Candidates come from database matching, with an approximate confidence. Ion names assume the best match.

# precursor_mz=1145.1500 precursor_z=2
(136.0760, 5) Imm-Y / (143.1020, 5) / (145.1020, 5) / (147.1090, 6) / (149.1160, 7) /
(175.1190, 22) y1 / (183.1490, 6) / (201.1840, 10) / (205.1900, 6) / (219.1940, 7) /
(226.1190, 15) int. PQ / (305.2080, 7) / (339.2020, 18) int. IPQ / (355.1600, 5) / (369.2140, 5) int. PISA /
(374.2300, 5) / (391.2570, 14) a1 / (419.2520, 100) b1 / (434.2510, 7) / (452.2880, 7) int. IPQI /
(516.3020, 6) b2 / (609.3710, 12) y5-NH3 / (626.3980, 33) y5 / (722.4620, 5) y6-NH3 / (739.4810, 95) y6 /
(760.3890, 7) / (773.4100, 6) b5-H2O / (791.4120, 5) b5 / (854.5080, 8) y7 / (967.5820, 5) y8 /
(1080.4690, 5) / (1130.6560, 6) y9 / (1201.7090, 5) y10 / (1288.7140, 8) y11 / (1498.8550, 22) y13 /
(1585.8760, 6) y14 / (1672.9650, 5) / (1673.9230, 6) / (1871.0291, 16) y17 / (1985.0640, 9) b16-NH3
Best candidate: (+304.21)-NPTSSPISAYLDIPQIIR
ID confidence: 0.90
Intensity explained: 81% | Backbone bonds with an ion: 12 of 17 | Species: Phaeodactylum tricornutum | Observed mass: 2288.285 Da | Order taken from the database: T3-S4, P6-I7, P14-I17

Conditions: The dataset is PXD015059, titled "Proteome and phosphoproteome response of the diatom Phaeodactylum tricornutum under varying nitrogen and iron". Source organism: Phaeodactylum tricornutum. The proteins had been digested by trypsin. MS used: LTQ Orbitrap Velos.